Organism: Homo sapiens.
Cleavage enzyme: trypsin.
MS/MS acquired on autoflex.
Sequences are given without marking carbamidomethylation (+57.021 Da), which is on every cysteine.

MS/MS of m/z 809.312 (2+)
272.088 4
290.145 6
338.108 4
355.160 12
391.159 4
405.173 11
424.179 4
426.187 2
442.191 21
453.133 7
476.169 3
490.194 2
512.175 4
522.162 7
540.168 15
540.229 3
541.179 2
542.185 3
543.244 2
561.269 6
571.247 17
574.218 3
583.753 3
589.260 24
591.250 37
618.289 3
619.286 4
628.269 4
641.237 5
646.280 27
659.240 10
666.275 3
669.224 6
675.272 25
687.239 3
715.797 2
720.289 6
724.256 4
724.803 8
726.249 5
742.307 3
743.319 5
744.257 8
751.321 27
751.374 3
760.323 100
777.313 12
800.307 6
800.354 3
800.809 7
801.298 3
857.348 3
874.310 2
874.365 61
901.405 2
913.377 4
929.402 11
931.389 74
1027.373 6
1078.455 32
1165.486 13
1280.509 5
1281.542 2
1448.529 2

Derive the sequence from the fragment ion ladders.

Neutral precursor mass: 1616.609 Da, from m/z 809.312 at charge 2+.

We read the y series from the C-terminus, starting from water plus a proton (19.018):
y2 290.145: +271.127 = a gap that could be D + R
y3 405.173: +115.028 = D
y4 591.250: +186.077 = W
y5 720.289: +129.039 = E
y6 777.313: +57.024 = G
y7 874.365: +97.052 = P
y8 931.389: +57.024 = G
y9 1078.455: +147.066 = F
y10 1165.486: +87.031 = S
y11 1280.509: +115.023 = D
What is left from the last y ion to MH+: 337.11 = unidentified residues

For the b series, read from the N-terminus and start from a proton (1.007):
b(n) 338.108: +337.101 = unidentified residues
b(n) 453.133: +115.025 = D
b(n) 540.168: +87.035 = S
b(n) 687.239: +147.071 = F
b(n) 744.257: +57.018 = G
b(n) 1027.373: +283.116 = a gap that could be P + W

Combined: [337.101 Da]DSFGPGEWD[271.127 Da]. These steps give only the mass of each gap.

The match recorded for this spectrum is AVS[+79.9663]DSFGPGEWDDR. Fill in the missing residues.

Gap 337.101 -> AVS[+79.9663] (337.104)
Gap 271.127 -> DR (271.128)
The whole peptide comes to 1616.614 Da, against 1616.609 measured.

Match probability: 0.99
Peaks accounted for: y2 (290.145) | b3 (338.108) | b4-H3PO4 (355.160) | y3 (405.173) | b5-H3PO4 (442.191) | b4 (453.133) | a5 (512.175) | b5-H2O (522.162) | b5 (540.168) | y4-NH3 (574.218) | b6-H3PO4 (589.260) | y4 (591.250) | b7-H3PO4 (646.280) | a6 (659.240) | b6-H2O (669.224) | y12-H3PO4++ (675.272) | b6 (687.239) | y5 (720.289) | y12++ (724.256) | y13-H3PO4++ (724.803) | b7-H2O (726.249) | b7 (744.257) | prec-H3PO4++ (760.323) | y6 (777.313) | prec-H2O++ (800.307) | b9-H3PO4 (800.354) | prec-H2O++ isotope (800.809) | y7 (874.365) | y8-H2O (913.377) | b10-H3PO4 (929.402) | y8 (931.389) | b10 (1027.373) | y9 (1078.455) | y10 (1165.486) | y11 (1280.509)